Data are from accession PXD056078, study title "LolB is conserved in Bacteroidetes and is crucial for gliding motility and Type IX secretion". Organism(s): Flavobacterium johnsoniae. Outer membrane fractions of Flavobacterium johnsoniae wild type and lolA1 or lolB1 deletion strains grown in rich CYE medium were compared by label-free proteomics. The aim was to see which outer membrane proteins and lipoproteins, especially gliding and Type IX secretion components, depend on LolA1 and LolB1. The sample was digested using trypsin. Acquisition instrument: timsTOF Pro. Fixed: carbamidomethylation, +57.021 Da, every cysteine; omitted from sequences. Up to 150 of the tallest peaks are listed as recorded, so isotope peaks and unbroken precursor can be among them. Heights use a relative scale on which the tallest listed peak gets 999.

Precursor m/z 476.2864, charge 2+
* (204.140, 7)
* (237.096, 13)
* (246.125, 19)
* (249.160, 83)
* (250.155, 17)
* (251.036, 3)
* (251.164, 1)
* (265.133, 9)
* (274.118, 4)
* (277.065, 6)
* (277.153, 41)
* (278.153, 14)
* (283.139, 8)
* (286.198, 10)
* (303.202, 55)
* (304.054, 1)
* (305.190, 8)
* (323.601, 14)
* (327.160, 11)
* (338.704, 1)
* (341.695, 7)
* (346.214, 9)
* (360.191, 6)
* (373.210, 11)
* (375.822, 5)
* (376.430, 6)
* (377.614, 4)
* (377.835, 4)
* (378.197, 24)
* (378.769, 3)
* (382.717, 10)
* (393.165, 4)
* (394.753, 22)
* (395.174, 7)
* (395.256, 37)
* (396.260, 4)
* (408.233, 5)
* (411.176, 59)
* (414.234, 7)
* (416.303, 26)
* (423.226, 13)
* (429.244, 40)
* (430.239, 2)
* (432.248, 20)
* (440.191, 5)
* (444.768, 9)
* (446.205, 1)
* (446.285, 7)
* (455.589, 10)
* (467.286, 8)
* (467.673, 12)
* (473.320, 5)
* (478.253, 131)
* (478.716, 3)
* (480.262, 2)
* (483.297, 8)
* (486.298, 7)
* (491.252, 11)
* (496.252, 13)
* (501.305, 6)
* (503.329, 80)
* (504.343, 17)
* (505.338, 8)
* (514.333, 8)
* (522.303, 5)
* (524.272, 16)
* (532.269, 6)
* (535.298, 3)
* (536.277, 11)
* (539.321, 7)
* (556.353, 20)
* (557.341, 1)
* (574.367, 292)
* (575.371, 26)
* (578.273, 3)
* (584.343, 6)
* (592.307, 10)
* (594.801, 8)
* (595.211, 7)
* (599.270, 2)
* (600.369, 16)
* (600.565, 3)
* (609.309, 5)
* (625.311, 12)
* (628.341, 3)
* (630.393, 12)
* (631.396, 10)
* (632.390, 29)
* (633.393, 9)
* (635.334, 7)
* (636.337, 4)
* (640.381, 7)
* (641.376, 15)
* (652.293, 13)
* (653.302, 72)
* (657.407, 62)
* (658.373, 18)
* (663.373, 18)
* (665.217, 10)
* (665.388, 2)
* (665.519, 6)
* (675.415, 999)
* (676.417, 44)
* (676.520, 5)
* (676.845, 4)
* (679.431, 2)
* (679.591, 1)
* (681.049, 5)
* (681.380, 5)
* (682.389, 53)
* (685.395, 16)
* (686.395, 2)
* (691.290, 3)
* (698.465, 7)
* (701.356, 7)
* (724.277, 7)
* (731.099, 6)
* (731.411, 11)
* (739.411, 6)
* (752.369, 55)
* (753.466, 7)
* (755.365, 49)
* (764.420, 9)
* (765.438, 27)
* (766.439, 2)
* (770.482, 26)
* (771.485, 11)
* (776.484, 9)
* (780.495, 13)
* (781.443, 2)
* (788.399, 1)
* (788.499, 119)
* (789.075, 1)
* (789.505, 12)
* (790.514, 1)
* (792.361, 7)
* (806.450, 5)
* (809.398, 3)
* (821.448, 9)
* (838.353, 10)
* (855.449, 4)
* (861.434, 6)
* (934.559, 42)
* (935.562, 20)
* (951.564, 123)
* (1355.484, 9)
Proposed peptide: YITASLKR
Match confidence: 99%
Modifications: none; Mass error: +3.5 ppm; Intensity explained: 58%; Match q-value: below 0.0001; Protein: Type I restriction enzyme endonuclease subunit (Fjoh_4396, A5FBL4); Organism: Flavobacterium johnsoniae
Assignments: a2 (249.160) | b2 (277.153) | b3-H2O (360.191) | internal-ITAS (373.210) | b3 (378.197) | y7++ (394.753) | y3 (416.303) | y4-NH3 (486.298) | y4 (503.329) | b5 (536.277) | y5-H2O (556.353) | y5-NH3 (557.341) | y5 (574.367) | y5 isotope (575.371) | y6-H2O (657.407) | y6 (675.415) | y6 isotope (676.417) | y7-H2O (770.482) | y7-H2O isotope (771.485) | y7 (788.499) | y7 isotope (789.505) | y7 2nd isotope (790.514) | parent (951.564)